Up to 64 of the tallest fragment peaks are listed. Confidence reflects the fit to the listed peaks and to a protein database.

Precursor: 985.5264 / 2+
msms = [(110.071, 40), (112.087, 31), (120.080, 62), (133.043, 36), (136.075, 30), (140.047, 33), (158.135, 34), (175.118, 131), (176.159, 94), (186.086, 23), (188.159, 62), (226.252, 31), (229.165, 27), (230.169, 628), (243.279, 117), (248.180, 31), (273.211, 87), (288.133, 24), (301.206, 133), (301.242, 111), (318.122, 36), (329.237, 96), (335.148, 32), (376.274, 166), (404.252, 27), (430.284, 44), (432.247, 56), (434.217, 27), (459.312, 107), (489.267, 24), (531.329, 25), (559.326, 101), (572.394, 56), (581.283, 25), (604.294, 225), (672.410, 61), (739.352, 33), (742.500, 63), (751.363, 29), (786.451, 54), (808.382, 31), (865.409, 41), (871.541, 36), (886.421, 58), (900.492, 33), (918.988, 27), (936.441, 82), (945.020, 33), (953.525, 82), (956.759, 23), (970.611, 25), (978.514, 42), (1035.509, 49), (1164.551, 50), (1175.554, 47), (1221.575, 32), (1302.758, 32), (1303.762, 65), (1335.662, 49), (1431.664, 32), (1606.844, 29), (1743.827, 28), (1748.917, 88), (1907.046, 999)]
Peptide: [TMT6plex]-AMGDFGGAVEGLLM[Oxidation]K[TMT6plex] [99%]
Modified residues: a TMT 6/10/11-plex tag on the N-terminus, oxidation on M14 and a TMT 6/10/11-plex tag on K15
Formula: C81[13C]8H146N18[15N]2O25S2
Calculated mass: 1969.0419 Da
Intensity explained: 42%
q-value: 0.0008
Source protein: Very long-chain specific acyl-CoA dehydrogenase, mitochondrial (NEMVEDRAFT_v1g226991, A7SA87)
Location: 465-479
Stretches of unproven order: L12-M14
Fragment annotation:
120.080: imm(F)
186.086: GGA internal
230.169: whole tag
273.211: a1+
301.206: b1+
376.274: y1+
404.252: a2+
432.247: b2+
459.312: y2-CH4SO+
489.267: b3+
572.394: y3-CH4SO+
604.294: b4+
742.500: y5-CH4SO+
751.363: b5+
808.382: b6+
865.409: b7+
871.541: y6-CH4SO+
936.441: b8+
953.525: parent-CH4SO++
970.611: y7-CH4SO+
1035.509: b9+
1164.551: b10+
1221.575: b11+
1302.758: y11-CH4SO+

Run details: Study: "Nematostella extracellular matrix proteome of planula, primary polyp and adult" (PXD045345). Organism: Nematostella vectensis. Conditions of this sample: material: decellularized mesoglea (extracellular matrix). Protease used: trypsin. Acquisition was done on Q Exactive.